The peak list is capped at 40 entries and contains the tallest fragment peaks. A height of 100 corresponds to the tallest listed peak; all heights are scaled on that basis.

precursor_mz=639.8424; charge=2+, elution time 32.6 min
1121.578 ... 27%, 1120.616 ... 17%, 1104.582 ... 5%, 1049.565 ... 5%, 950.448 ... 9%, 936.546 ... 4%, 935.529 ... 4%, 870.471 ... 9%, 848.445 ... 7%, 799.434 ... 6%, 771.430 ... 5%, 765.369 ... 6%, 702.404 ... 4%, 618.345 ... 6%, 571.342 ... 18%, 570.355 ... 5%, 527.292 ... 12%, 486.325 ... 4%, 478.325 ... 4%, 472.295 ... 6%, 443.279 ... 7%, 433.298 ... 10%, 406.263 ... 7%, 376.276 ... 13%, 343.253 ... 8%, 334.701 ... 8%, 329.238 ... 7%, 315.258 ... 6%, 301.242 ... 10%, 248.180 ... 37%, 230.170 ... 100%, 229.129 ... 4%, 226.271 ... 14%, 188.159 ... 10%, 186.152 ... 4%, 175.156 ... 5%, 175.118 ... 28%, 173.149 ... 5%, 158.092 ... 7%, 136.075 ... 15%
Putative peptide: (+229.16)-VNAGPMAYAR
Assignment confidence: 99%
Not ruled out: nothing close
Mods: a TMT 6/10/11-plex tag on the N-terminus
Explained intensity: 50%
Bonds covered: 7 of 9
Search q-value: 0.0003
Species: Homo sapiens
Precursor neutral mass: 1277.670 Da
Residues the ladder does not order: P5-M6, Y8-A9
Peak annotations:
- 175.12: y1 +R
- 765.37: y7
- 950.45: y9 +NA
- 329.24: b1 +(+229.16)-V
- 443.28: b2 +N
- 571.34: b4 +AG
- 799.43: b6 +PM
- 870.47: b7 +A
- 1104.58: b9 +YA
- 158.09: y1-NH3
- 229.13: y2-NH3
- 301.24: a1
- 486.33: a3
- 136.08: imm. Y
- 230.17: tag ion

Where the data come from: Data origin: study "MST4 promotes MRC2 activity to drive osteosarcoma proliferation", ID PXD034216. The sample was obtained from Homo sapiens. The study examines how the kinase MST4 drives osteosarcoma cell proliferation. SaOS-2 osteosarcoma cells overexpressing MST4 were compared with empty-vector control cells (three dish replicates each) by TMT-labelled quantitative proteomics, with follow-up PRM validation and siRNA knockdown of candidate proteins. Recorded for this sample: strain: SaOS-2; material: osteosarcoma cells; tmt mix: MST4 overexpression and empty vector control, three replicates each. The digestion used trypsin. Peptides were fragmented with HCD and the spectra were recorded on Orbitrap Fusion.